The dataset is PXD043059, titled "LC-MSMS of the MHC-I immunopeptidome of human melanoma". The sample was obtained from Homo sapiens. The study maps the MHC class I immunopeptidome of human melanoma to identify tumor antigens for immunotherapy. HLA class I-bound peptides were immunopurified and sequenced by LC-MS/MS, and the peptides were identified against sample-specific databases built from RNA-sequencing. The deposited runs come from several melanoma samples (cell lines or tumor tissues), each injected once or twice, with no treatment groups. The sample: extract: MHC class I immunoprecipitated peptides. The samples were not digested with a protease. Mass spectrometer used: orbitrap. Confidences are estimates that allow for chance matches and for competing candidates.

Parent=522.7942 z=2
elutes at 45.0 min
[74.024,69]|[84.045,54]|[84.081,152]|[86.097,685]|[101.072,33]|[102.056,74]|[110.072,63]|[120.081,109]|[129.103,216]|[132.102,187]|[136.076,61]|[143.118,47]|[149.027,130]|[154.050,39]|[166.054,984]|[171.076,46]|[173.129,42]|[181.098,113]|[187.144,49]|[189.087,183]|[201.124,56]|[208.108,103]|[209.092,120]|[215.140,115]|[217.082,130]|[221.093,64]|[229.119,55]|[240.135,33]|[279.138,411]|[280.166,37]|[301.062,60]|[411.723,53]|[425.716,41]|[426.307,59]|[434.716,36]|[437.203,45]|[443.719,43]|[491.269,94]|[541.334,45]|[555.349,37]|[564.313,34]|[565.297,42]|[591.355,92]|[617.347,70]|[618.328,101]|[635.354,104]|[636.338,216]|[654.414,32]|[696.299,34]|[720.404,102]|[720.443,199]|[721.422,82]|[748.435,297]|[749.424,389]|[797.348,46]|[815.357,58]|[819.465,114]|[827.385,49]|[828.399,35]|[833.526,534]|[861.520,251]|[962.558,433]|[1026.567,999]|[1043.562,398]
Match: QPVEKAIIM(ox)
Assignment confidence: confident, 99%
Mods: oxidation on M9
Calculated monoisotopic mass: 1043.5685 Da
Precursor error: +5.1 ppm
Cleavages seen: 5 of 8
Protein: Fanconi anemia group I protein (FANCI, Q9NVI1)
Position in protein: 1128-1136
Species: Homo sapiens
Neutral mass: 1043.574 Da
Assignments:
  84.045 immonium E-H2O
  84.081 immonium K-NH3
  86.097 immonium L/I
  101.072 a1
  102.056 immonium E
  166.054 y1
  201.124 int. VE-CO
  208.108 b2-H2O
  209.092 b2-NH3
  215.140 y2-CH4SO
  229.119 int. VE
  279.138 y2
  426.307 int. KAII
  437.203 b4-NH3
  564.313 b5-H2O
  565.297 b5-NH3
  591.355 y5
  635.354 b6-H2O
  636.338 b6-NH3
  720.404 y6
  748.435 b7-H2O
  749.424 b7-NH3
  819.465 y7
  861.520 b8-H2O